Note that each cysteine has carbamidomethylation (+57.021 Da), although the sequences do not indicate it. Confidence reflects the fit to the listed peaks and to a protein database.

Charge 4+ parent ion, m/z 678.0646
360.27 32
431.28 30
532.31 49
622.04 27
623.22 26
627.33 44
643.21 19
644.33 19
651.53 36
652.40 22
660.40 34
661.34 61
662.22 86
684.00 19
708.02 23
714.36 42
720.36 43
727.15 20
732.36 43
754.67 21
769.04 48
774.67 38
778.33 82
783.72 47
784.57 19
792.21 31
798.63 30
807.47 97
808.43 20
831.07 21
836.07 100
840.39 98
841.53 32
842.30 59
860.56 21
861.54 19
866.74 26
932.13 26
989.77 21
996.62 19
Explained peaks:
m/z 360.27: y(3) +ANR
m/z 431.28: y(4) +A
m/z 532.31: y(5) +T
m/z 661.34: y(6) +E
m/z 732.36: y(7) +A
m/z 860.56: y(8) +Q
m/z 774.67: y(21)^3
m/z 989.77: b(18)^2
m/z 644.33: y(6)-17
m/z 720.36: y(20)^3 or b(7)-18
Call: SVMAYVSSYYHAFSGAQQAETAANR
Conf.: 0.99
Other contenders: nothing close
PTMs: none
Monoisotopic mass: 2708.2289 Da
Precursor error: +0.1 ppm
Share of listed intensity explained: 23%
Bonds covered: 7 of 24
Organism: Magallana gigas
Neutral mass: 2708.229 Da
Order not shown by the fragments: S1-A4, Y5-Q17, A23-R25

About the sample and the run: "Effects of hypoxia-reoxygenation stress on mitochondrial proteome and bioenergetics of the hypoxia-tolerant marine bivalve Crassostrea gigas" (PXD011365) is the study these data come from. Species: Magallana gigas. Sample details: material: gill mitochondria; extract: phosphoprotein-enriched mitochondrial proteins. Peptides were produced with trypsin as the protease. Fragments were measured at unit resolution, so match them within 0.5 m/z.